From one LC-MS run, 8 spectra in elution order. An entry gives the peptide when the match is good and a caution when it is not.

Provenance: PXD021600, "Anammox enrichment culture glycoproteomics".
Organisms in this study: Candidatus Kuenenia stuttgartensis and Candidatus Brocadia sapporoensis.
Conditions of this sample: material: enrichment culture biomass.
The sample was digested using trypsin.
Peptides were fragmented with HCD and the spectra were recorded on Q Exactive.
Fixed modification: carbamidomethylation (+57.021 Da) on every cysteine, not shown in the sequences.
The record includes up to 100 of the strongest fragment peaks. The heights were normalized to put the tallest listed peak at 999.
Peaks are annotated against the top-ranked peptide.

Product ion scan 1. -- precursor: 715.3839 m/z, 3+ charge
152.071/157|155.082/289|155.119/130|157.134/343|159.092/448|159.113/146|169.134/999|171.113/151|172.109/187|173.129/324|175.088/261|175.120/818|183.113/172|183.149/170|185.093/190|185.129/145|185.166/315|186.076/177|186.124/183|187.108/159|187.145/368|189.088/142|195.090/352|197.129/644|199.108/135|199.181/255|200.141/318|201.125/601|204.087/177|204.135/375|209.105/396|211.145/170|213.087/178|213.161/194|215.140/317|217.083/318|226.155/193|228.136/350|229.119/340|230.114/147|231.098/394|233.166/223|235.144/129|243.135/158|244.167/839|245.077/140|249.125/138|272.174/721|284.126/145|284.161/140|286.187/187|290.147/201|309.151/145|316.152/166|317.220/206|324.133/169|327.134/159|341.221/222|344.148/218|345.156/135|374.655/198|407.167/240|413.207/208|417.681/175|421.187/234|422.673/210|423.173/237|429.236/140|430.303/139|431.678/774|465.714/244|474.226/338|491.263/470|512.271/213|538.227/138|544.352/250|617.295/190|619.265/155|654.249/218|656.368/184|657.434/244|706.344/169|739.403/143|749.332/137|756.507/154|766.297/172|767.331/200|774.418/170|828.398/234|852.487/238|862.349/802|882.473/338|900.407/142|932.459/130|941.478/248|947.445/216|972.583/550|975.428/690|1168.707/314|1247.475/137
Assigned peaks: [(862.349, "b8"), (431.678, "b8²⁺"), (975.428, "b9"), (972.583, "y9"), (209.105, "b2"), (204.135, "y2"), (1168.707, "y11"), (175.088, "b4-H2O²⁺"), (544.352, "y5"), (657.434, "y6"), (423.173, "b8-H2O²⁺ iso1"), (341.221, "int(INL)"), (947.445, "a9"), (512.271, "int(PVSEV)"), (422.673, "b8-H2O²⁺"), (413.207, "int(PVSE)"), (317.220, "y3"), (374.655, "b7²⁺"), (186.124, "y2-H2O"), (316.152, "int(VSE)"), (187.108, "y2-NH3"), (619.265, "b6"), (756.507, "y7"), (159.113, "y3²⁺"), (284.161, "int(PVS)"), (429.236, "int(SEVI)"), (430.303, "y4")]
Peptide call: AHTGHDENIPVSEVINLIGK selected as M+1 (confidence 99%)

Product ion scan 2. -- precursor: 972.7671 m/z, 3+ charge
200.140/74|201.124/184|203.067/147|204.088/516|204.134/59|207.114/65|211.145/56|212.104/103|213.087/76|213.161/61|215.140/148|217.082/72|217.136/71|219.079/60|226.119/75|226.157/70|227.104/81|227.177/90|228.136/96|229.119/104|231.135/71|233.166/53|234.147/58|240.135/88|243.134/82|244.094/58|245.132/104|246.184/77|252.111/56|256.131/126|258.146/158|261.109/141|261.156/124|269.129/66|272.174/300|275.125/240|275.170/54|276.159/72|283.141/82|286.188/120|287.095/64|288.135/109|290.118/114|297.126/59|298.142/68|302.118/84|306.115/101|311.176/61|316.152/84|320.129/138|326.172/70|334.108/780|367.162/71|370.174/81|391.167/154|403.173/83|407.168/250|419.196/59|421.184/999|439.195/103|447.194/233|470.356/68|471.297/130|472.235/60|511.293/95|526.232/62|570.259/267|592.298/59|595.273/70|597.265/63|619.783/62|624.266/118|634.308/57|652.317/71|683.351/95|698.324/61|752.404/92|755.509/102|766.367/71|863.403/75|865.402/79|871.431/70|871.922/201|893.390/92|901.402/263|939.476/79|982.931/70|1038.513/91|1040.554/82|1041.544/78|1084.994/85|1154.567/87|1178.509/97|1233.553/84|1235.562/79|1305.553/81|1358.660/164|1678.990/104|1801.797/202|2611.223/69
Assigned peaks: [(334.108, "b3"), (570.259, "y4"), (901.402, "y15²⁺"), (447.194, "b4"), (1801.797, "y15"), (258.146, "y2-H2O"), (391.167, "int(TSMA)"), (203.067, "b2"), (320.129, "int(TSM)"), (256.131, "int(PTG)"), (290.118, "int(SMA)"), (306.115, "a3"), (683.351, "y5"), (302.118, "int(TSM-H2O)"), (370.174, "int(PTGN)"), (863.403, "b16²⁺"), (276.159, "y2"), (982.931, "y16²⁺"), (419.196, "a4")]
Peptide call: SDMLITSMAYPTGNKDCCSVIYMEK selected as M+2 (confidence 90%)

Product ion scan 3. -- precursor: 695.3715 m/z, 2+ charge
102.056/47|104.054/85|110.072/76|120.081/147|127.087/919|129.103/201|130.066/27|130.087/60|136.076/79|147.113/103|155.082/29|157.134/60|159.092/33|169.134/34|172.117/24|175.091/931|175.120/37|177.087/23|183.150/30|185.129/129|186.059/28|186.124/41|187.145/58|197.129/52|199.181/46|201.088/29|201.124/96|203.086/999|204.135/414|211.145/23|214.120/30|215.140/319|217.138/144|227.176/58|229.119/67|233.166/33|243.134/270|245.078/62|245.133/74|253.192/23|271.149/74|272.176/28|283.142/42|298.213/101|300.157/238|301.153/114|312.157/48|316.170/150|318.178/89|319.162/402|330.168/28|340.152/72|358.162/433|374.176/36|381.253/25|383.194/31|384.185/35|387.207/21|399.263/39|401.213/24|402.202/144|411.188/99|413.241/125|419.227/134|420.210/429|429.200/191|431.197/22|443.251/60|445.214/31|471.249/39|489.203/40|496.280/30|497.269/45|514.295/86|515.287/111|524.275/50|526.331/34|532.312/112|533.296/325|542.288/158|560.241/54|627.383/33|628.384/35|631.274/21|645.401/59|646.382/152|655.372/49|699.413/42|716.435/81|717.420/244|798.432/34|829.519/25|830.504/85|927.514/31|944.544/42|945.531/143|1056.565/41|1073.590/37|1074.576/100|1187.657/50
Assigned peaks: no ion series assigned
Peptide call: no peptide assigned

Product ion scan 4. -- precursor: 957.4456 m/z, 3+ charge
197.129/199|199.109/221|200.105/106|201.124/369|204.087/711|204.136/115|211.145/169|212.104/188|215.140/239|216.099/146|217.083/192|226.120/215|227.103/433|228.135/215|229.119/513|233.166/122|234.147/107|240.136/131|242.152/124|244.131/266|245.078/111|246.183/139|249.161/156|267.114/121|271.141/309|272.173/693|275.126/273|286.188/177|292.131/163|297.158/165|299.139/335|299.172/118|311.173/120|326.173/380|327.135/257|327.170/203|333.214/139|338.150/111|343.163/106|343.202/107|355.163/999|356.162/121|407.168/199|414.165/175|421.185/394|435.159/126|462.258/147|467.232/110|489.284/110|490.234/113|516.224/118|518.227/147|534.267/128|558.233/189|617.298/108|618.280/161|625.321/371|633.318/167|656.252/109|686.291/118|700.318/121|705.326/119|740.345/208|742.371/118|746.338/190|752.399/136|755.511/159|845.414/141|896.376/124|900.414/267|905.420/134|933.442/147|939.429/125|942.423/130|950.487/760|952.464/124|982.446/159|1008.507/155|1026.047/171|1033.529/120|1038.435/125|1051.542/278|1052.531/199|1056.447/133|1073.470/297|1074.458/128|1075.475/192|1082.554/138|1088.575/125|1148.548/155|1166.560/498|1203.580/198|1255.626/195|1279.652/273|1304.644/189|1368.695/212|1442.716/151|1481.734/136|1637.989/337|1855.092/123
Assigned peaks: [(355.163, "int(PEQ)"), (950.487, "y8"), (1166.560, "y10"), (326.173, "int(VPE)"), (625.321, "y5"), (299.139, "int(GGPS)"), (271.141, "b3"), (1073.470, "b12"), (1051.542, "y9"), (1279.652, "y11"), (740.345, "y6"), (746.338, "int(PEQYLD)"), (558.233, "int(PSGGCV)"), (212.104, "int(GGP)"), (618.280, "int(PIDYE)"), (1148.548, "y10-H2O"), (1442.716, "y12"), (462.258, "y4"), (518.227, "int(PEQY)"), (246.183, "y2"), (333.214, "y3"), (700.318, "b8"), (1033.529, "y9-H2O"), (516.224, "b6"), (467.232, "y8-NH3²⁺")]
Peptide call: AAQMGGPSGGCVPEQYLDTPIDYESVK selected as M+1 (confidence 98%)

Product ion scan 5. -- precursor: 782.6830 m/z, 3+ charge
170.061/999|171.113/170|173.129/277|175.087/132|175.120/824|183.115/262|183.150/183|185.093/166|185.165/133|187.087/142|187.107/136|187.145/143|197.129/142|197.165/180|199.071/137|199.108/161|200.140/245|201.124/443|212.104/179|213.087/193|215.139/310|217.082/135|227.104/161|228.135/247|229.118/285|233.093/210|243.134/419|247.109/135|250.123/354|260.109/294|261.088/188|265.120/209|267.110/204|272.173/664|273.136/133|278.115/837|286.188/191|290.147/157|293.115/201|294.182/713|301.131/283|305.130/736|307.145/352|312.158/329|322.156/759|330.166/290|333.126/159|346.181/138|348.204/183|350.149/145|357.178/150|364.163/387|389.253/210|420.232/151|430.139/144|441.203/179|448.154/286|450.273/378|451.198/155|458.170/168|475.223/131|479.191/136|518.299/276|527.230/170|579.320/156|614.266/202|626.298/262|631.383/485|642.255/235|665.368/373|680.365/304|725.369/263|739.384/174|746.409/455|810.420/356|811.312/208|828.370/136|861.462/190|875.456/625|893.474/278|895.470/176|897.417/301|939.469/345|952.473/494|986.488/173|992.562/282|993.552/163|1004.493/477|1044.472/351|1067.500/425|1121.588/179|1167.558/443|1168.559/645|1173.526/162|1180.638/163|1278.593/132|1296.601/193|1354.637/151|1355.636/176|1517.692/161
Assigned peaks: [(322.156, "a2"), (294.182, "y2"), (1168.559, "y11"), (952.473, "y9"), (1067.500, "y10"), (450.273, "y4"), (680.365, "y6"), (1355.636, "y12 iso1"), (1517.692, "y13"), (579.320, "y5"), (1354.637, "y12"), (350.149, "b2"), (197.129, "y3²⁺")]
Peptide call: WYDPEHYWTN[Deamidated]GSQTEGVFK selected as M+1 (confidence 90%)

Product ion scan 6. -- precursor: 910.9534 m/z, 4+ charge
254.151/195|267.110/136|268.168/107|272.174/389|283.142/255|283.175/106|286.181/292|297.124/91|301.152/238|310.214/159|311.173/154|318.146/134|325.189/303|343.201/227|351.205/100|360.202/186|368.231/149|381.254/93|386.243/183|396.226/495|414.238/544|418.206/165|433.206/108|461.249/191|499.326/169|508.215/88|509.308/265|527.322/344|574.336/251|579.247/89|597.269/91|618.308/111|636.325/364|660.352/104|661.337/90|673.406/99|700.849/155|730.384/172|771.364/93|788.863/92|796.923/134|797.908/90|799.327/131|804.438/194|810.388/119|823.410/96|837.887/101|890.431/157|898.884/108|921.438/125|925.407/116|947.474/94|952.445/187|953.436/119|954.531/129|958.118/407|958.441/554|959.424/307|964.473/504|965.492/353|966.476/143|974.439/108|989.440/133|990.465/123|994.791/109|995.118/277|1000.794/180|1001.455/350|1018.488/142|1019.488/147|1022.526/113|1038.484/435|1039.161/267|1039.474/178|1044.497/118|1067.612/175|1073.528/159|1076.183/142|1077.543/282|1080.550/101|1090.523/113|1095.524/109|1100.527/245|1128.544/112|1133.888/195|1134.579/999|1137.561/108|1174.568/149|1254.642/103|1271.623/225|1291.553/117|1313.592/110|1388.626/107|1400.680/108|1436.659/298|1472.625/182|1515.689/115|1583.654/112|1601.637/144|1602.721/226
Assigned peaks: [(1134.579, "y10"), (414.238, "b5"), (964.473, "y8"), (396.226, "b5-H2O"), (1038.484, "y29³⁺"), (958.118, "y27³⁺"), (636.325, "y11²⁺"), (527.322, "b6"), (325.189, "b4-H2O"), (1436.659, "y27²⁺"), (1077.543, "y9"), (509.308, "b6-H2O"), (283.142, "int(QPG)"), (574.336, "y5"), (343.201, "b4"), (1602.721, "y14"), (1271.623, "y11"), (804.438, "y7"), (461.249, "y4"), (360.202, "y3"), (386.243, "a5"), (1000.794, "y28³⁺"), (499.326, "a6"), (700.849, "y12²⁺"), (1076.183, "y30³⁺"), (1515.689, "y13"), (1400.680, "y12"), (660.352, "b14-NH3²⁺"), (673.406, "y6")]
Peptide call: AGITAIIQPGGSNRDDESIAASDEHGICMVLTGQR selected as M+1 (confidence 95%)

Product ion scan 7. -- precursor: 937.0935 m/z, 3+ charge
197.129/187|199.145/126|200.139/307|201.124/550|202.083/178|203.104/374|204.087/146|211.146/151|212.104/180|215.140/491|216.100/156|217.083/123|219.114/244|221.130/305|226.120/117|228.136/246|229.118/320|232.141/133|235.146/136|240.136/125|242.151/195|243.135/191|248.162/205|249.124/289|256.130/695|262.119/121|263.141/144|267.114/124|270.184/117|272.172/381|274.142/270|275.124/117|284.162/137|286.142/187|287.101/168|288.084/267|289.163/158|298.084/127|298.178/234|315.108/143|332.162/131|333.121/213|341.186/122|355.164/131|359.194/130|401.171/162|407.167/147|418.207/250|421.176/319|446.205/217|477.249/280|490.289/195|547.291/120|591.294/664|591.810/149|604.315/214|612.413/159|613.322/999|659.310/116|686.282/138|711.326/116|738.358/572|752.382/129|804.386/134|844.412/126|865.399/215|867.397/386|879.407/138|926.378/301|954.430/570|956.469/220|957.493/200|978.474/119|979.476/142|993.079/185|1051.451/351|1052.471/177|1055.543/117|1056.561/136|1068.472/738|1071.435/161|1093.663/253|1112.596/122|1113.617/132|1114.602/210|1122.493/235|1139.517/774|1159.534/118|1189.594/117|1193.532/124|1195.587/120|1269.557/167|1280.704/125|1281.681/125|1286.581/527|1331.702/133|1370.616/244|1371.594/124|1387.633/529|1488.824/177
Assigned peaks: [(215.140, "b2"), (1051.451, "b9"), (418.207, "y4"), (197.129, "b2-H2O"), (804.386, "y8"), (232.141, "y2"), (1159.534, "y13-H2O")]
Peptide call: ITCTLEDSMEYISSGGATSGTIDGEGR selected as M+2 (confidence 60%)

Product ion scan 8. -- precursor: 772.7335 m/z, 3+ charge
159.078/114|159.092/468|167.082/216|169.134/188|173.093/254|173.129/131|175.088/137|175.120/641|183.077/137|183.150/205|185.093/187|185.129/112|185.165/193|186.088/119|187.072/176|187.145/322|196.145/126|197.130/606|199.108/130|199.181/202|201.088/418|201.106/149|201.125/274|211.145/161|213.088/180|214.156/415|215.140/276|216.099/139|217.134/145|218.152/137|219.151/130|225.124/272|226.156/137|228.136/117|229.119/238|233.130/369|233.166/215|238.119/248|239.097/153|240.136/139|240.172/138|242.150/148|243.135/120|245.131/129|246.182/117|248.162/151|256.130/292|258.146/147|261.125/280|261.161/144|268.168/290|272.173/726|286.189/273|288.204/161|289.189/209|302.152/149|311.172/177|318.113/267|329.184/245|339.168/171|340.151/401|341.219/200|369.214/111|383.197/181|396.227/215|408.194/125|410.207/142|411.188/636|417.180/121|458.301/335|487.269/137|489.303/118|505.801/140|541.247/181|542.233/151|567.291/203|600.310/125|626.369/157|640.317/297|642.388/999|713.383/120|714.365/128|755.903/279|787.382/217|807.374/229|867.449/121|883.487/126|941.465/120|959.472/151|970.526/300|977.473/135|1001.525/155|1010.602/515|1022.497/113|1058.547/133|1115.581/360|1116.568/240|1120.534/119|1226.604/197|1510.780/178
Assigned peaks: [(411.188, "b4-NH3"), (214.156, "a2"), (340.151, "b3-NH3"), (1115.581, "y11"), (640.317, "b6-H2O"), (268.168, "int(PGI)"), (755.903, "y15²⁺"), (201.125, "y2-NH3"), (225.124, "b2-NH3"), (318.113, "int(DAM)"), (329.184, "a3"), (787.382, "b7-H2O"), (396.227, "int(PGIQ)"), (289.189, "y3"), (1226.604, "y12-NH3"), (541.247, "b5-H2O"), (1510.780, "y15"), (339.168, "b3-H2O"), (626.369, "y6"), (1001.525, "y9"), (542.233, "b5-NH3"), (959.472, "b9"), (302.152, "int(FPG)"), (242.150, "b2"), (410.207, "b4-H2O"), (218.152, "y2"), (1058.547, "y10"), (417.180, "int(DAMV)"), (941.465, "b9-H2O"), (489.303, "y5")]
Peptide call: QIDAMVFPGIQGGPFMHSIAAK selected as M+1 (confidence 90%)